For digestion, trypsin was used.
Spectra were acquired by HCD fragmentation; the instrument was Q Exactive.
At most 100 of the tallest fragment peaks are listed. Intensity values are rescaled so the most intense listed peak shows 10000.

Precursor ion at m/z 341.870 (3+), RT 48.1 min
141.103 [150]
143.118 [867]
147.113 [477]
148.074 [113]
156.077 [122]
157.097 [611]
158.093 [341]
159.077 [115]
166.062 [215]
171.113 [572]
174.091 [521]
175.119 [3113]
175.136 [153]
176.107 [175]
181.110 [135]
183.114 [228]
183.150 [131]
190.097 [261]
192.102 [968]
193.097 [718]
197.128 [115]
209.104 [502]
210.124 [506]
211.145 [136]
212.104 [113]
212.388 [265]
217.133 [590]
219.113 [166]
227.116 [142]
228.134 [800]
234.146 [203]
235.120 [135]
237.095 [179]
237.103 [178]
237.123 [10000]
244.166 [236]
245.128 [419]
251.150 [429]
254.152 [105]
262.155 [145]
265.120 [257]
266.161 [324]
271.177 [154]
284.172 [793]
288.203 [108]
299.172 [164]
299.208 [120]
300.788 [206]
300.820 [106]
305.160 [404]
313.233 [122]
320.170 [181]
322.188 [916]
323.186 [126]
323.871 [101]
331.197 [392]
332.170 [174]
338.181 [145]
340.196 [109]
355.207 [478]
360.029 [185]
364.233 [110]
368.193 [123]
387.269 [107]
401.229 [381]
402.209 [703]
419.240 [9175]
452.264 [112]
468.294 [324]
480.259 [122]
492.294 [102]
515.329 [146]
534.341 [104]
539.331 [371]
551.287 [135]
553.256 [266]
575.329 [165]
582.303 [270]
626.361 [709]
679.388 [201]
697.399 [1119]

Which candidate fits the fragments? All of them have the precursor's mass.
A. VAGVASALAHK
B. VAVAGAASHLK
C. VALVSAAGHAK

Option A, VAGVASALAHK. The b and y ions that match come to 9 for A, 3 for B and 3 for C.

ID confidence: 0.99
Assignments: 143.12: a2+; 147.11: y1+; 171.11: b2+; 210.12: b3-H2O+; 228.13: b3+; 266.16: y2-H2O+; 284.17: y2+; 338.18: y3-NH3+; 340.20: y7-H2O++; 355.21: y3+; 468.29: y4+; 539.33: y5+; 626.36: y6+; 679.39: y7-H2O+; 697.40: y7+